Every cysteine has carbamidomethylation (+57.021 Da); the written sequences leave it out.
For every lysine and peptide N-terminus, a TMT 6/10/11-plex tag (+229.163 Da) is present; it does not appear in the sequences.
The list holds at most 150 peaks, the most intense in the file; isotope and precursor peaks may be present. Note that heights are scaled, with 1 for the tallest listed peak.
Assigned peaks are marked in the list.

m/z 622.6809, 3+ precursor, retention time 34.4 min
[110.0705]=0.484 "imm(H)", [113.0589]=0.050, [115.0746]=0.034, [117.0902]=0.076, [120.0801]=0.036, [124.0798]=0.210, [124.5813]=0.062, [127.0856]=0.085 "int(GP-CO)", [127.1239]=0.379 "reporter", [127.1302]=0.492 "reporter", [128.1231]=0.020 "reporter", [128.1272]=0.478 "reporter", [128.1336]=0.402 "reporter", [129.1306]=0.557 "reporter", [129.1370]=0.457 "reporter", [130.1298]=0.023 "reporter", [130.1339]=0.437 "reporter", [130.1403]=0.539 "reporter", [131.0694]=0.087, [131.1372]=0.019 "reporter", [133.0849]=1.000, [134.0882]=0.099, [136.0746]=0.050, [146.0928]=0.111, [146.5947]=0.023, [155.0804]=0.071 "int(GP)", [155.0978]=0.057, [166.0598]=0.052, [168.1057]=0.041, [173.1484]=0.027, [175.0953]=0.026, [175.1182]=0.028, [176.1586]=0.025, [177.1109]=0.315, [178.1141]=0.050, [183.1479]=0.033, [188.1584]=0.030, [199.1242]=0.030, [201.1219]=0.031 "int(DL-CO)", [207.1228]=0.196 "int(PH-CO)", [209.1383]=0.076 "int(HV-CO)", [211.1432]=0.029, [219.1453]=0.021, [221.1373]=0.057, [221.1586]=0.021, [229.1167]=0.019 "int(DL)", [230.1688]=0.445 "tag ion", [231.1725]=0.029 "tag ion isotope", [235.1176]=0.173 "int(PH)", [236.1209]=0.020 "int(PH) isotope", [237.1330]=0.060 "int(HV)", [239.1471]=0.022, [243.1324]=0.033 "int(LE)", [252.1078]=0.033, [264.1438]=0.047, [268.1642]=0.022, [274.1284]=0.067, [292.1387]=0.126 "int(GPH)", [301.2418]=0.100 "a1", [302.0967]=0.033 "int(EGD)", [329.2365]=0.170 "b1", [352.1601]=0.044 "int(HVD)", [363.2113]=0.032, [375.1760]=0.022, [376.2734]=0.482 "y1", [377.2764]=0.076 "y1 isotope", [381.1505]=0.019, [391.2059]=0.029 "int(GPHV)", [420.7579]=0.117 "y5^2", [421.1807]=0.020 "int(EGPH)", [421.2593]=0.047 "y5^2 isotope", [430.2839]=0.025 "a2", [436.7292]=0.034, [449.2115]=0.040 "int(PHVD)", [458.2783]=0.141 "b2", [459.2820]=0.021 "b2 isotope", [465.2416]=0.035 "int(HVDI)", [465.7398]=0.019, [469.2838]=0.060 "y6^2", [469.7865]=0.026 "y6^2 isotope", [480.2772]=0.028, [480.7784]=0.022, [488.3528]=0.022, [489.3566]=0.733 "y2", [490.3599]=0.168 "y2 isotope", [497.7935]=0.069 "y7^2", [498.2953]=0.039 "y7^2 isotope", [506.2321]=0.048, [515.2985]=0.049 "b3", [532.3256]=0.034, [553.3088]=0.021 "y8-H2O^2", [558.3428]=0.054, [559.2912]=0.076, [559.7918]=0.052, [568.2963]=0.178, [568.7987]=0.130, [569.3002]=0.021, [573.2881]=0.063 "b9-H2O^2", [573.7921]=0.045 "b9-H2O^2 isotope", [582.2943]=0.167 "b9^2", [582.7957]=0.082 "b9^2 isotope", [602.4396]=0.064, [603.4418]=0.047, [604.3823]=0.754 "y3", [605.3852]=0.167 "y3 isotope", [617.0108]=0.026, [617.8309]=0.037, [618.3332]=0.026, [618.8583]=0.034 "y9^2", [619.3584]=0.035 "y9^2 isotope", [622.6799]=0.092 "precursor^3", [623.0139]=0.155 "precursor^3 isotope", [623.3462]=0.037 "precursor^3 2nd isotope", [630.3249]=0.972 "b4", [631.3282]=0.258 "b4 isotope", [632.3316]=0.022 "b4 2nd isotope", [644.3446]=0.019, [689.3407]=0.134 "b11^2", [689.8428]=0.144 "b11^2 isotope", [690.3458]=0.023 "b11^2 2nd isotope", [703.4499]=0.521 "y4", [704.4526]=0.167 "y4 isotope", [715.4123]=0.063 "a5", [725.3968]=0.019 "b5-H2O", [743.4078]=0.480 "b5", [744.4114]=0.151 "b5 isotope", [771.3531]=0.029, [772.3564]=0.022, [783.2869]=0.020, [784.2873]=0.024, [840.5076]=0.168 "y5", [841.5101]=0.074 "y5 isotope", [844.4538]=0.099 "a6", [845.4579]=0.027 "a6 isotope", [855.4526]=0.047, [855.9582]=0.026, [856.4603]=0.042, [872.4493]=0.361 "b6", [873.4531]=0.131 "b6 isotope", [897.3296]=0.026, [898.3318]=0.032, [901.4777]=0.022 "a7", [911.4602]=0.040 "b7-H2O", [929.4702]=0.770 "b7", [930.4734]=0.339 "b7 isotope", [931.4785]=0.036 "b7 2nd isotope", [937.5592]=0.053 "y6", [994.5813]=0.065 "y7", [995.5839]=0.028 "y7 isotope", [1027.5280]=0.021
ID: VEGDLEGPHVDIK [confident]
Molecular formula: C77[13C]8H138N18[15N]2O26
Calculated mass: 1865.0300 Da
Error: -4.9 ppm
Bond coverage: 12 of 12
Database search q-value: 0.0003
Observed mass: 1865.021 Da
Order not fixed by the main ion series: none

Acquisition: Enzyme used for proteolysis: trypsin. The fragmentation method was HCD.